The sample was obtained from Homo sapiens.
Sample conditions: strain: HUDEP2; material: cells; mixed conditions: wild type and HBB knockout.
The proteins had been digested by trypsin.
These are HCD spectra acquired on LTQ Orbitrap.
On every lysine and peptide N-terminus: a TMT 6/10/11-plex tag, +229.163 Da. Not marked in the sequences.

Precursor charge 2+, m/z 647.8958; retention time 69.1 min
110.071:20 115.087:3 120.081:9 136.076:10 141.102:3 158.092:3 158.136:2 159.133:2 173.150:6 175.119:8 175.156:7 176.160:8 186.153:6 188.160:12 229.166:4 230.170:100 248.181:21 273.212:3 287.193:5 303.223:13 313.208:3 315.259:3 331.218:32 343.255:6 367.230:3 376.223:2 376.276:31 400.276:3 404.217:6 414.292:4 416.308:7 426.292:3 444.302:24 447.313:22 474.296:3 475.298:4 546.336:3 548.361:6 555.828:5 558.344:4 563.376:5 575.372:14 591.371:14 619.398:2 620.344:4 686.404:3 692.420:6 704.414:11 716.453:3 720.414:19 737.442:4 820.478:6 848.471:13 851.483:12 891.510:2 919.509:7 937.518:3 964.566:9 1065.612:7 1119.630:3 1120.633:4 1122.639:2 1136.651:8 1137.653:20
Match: TLFEQAK (0.99)
PTMs: only the fixed ones; Formula: C54[13C]8H101N11[15N]2O16; Calculated monoisotopic mass: 1293.7698 Da; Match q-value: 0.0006; Taxon: Homo sapiens; Residues whose order the peaks leave open: none
Peak labels: cleaved tag 230.17, b1 331.22, y1 376.28, b2 444.30, y2 447.31, b4 720.41, b3 591.37, y3 575.37, b5 848.47, a1 303.22, y5 851.48, y4 704.41, F immonium 120.08, y6 964.57, a2 416.31, b6 919.51, a4 692.42, a5 820.48, a3 563.38, y3-NH3 558.34, b2-H2O 426.29, y4-H2O 686.40, a6 891.51